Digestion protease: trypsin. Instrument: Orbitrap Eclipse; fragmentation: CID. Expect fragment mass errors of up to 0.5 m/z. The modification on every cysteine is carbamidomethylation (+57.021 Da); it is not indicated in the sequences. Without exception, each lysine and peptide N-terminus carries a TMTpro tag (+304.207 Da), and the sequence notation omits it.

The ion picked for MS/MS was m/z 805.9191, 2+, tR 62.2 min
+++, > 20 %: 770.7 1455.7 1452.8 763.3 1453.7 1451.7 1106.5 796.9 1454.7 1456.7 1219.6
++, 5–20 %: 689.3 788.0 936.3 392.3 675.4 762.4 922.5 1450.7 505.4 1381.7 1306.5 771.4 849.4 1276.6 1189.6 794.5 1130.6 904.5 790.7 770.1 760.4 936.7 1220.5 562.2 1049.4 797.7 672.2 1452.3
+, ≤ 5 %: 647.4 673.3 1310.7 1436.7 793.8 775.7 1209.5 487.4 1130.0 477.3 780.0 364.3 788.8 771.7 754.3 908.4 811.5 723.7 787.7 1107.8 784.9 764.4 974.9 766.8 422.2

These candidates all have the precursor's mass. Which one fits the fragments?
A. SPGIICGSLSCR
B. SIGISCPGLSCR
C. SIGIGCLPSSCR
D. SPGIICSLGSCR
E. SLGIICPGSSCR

Option B.

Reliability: 99%
Annotated peaks:
364.3  a1
392.3  b1
422.2  y3
477.3  a2
487.4  b2-H2O
505.4  b2
562.2  b3
647.4  a4
672.2  y6-NH3
675.4  b4
689.3  y6
762.4  b5
796.9  parent-H2O++
849.4  y7
904.5  b6-H2O
922.5  b6
936.3  y8
1106.5  y10
1189.6  b9
1219.6  y11
1220.5  y11 13C
1276.6  b10
1436.7  b11